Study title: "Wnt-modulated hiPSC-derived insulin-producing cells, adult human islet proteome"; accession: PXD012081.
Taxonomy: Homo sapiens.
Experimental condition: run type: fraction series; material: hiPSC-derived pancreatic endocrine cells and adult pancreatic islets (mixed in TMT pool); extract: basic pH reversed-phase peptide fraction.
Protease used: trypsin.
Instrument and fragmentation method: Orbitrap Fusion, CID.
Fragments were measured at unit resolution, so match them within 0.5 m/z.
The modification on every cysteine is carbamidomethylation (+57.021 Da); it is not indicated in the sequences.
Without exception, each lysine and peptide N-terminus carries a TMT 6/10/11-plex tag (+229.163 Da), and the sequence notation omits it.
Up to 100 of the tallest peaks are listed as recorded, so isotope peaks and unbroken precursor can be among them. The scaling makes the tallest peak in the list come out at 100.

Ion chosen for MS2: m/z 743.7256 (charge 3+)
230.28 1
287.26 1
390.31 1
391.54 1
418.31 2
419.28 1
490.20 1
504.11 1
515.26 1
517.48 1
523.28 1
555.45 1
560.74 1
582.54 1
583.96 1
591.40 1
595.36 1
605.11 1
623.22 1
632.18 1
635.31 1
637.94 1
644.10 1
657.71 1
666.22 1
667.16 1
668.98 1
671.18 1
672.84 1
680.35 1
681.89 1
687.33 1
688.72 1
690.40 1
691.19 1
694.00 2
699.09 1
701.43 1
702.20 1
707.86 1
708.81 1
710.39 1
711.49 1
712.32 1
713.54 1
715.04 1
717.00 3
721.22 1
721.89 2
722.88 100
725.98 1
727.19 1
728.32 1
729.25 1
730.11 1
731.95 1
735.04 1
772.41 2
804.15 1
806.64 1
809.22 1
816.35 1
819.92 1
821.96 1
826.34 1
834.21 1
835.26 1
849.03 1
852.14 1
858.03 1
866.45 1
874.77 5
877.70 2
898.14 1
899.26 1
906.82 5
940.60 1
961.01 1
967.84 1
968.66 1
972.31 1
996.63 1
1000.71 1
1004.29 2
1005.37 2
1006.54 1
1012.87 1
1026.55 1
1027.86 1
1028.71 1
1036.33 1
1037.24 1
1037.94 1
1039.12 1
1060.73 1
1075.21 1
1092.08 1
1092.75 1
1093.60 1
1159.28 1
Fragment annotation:
- y(20)^2+, 906.82
- b(2) +GM, 418.31
- b(2) isotope, 419.28
Peptide matches:
1. GMPPPLR[+28.0313]GGPGGPGGP[+15.9949]GGPMGR: doubtful, 10%
2. GMPPPLR[+28.0313]GGPGGPGGPGGPM[+15.9949]GR: doubtful, 5%
3. GMPPPLR[+28.0313]GGP[+15.9949]GGPGGPGGPMGR: doubtful, 5%
4. GMPPPLR[+28.0313]GGPGGP[+15.9949]GGPGGPMGR: doubtful, 5%
The fragments leave the site open.
Neutral mass: 2228.155 Da